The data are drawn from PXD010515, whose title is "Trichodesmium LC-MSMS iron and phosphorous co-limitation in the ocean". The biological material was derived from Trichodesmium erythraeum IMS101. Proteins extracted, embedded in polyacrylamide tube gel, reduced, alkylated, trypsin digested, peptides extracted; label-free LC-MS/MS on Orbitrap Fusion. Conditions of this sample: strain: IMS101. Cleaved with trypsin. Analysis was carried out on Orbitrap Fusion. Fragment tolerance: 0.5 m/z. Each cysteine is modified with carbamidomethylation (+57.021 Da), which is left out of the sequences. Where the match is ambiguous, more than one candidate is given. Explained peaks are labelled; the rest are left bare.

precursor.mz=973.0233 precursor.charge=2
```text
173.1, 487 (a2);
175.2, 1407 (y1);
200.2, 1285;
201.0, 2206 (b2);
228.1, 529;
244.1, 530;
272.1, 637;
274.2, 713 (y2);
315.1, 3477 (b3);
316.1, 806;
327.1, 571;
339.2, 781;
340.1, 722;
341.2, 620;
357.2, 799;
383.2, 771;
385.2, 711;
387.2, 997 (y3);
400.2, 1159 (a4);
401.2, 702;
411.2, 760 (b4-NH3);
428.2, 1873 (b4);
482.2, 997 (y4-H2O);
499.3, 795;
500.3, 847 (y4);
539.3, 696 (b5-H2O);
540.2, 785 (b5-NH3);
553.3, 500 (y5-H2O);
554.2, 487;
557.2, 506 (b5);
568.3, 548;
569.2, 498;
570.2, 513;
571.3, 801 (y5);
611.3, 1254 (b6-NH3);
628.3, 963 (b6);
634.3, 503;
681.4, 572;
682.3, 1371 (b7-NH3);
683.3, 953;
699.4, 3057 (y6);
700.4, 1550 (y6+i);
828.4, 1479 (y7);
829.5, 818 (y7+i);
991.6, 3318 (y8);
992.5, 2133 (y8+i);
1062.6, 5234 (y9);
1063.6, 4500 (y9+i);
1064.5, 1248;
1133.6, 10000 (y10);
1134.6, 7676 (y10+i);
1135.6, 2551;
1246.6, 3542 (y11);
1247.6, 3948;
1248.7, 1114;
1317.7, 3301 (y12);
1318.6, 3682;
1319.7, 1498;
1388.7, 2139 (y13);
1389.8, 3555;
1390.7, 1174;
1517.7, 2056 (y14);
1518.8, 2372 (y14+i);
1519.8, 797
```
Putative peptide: AENIEAAIAAYEQALLVR
Confidence: 99%
Close rivals: none
Backbone bonds with an ion: 16 of 17 | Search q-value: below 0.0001 | Measured neutral mass: 1944.032 Da | Order not fixed by the main ion series: A1-E2